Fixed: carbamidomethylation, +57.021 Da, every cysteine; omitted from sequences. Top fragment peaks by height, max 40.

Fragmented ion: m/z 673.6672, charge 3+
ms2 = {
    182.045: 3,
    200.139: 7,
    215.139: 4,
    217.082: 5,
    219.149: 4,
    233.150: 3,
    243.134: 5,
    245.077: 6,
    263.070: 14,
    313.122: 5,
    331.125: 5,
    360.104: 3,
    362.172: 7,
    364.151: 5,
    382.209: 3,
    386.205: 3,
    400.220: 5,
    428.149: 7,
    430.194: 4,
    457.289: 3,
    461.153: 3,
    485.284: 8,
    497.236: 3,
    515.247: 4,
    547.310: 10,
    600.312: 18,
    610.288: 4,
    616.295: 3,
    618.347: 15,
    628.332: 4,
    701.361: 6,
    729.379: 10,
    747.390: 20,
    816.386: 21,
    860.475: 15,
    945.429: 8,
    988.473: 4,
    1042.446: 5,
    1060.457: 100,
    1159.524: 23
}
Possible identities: {"SRQIDTDEDVIEAKADTL": "99%"}
PTMs: none | Calculated monoisotopic mass: 2017.9804 Da | Mass error: -0.3 ppm | Share of listed intensity explained: 79% | Bond coverage: 11 of 17 | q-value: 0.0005 | From protein: Nucleoporin Nup54 alpha-helical domain-containing protein (npp-1, Q9U3B9) | Protein's organism: Caenorhabditis elegans | Measured neutral mass: 2017.980 Da
Matched peaks: b9 = 1060.457 | b10 = 1159.524 | b7 = 816.386 | y7 = 747.390 | b5 = 600.312 | y8 = 860.475 | y6 = 618.347 | y7-H2O = 729.379 | y5 = 547.310 | b8 = 945.429 | b4 = 485.284 | internal-AK = 200.139 | b6 = 701.361 | internal-DE = 245.077 | internal-DT = 217.082 | internal-IE = 243.134 | b9-H2O = 1042.446 | internal-EAKA = 400.220 | y2-H2O = 215.139 | internal-AKAD = 386.205 | a4 = 457.289 | y2 = 233.150 | internal-DED = 360.104 | internal-DTDE = 461.153

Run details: Organism of origin: Caenorhabditis elegans. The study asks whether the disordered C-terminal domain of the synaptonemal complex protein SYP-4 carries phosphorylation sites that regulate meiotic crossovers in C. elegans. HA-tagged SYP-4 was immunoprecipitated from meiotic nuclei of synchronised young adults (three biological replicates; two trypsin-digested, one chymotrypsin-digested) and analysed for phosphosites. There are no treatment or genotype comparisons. Recorded for this sample: strain: syp-4::ha(ie29); gfp::cosa-1(meIs8); genotype: HA-tagged SYP-4, GFP-tagged COSA-1; material: meiotic nuclei from germline; time: young adult (48 hours after L1); medium: peptone-enriched nematode growth medium with E. coli OP50; treatment: bait: anti-HA antibody (SYP-4::HA); extract: anti-HA immunoprecipitation, in-gel digestion. Enzymatic digestion was performed using chymotrypsin.